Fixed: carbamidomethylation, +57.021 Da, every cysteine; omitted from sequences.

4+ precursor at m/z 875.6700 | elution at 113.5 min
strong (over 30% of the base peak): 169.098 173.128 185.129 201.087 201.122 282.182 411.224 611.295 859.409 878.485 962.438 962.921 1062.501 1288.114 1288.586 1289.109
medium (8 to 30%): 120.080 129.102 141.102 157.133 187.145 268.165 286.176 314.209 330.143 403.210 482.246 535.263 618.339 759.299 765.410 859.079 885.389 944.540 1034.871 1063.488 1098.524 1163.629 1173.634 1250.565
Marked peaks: 403.21 -> y3; 885.39 -> y7; 1250.57 -> y10; 962.92 -> y16 2+; 1288.59 -> y22 2+; 859.41 -> y22 3+; 201.12 -> b2; 314.21 -> b3; 173.13 -> a2; 282.18 -> int LPA; 411.22 -> int PALE; 120.08 -> immonium F
ID: SLLPALEAEPPWATVFSSQ[Deamidated]SHHEVTMSYPMR 35%; else SLLPALEAEPPWATVFSSQSHHEVTMSYPMR picked at isotope +1 15%
Deamidation and a 13C precursor both add about 1 Da.

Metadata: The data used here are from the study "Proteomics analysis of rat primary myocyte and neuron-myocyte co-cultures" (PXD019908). The analysed material came from Rattus norvegicus. Proteins were digested with trypsin. What were the spectra measured on? Q Exactive.